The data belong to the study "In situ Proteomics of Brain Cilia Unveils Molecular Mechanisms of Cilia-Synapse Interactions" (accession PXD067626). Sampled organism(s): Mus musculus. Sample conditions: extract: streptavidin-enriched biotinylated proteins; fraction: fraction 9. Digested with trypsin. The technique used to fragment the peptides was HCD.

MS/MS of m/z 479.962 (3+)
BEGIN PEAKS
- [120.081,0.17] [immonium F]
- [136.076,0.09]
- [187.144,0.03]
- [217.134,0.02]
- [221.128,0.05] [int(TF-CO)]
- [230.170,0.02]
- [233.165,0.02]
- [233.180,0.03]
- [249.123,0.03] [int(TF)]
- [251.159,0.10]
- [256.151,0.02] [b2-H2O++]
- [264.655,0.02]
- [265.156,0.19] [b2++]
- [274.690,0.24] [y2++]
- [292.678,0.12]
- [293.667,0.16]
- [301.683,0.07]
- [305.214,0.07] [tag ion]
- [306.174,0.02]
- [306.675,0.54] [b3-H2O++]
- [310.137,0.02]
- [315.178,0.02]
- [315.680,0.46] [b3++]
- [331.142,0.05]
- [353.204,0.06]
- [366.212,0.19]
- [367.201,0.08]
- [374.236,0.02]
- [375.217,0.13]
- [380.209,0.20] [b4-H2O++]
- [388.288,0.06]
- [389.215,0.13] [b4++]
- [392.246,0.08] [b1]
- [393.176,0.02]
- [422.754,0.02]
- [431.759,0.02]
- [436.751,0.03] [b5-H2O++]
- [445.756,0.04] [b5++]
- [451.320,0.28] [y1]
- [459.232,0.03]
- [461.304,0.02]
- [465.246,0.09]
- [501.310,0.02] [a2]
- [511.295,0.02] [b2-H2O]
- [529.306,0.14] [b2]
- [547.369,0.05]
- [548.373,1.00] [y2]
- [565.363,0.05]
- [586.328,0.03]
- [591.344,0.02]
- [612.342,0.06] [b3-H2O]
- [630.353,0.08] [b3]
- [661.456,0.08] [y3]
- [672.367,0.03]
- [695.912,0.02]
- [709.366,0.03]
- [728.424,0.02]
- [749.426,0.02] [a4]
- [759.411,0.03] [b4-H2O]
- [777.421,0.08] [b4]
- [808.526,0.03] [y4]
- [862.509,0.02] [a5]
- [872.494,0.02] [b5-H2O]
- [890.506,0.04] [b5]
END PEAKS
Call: [TMTpro]-SHTFLPK[TMTpro]
Est. probability: 99%
Modifications: a TMTpro tag on the N-terminus and a TMTpro tag on K7; Molecular formula: C55[13C]14H110N12[15N]4O16; Theoretical neutral mass: 1436.8637 Da; Explained intensity: 70%; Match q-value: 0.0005; Protein match: 2',3'-cyclic-nucleotide 3'-phosphodiesterase (Cnp, P16330); Position in protein: 9-15; Taxon: Mus musculus; Measured neutral mass: 1436.864 Da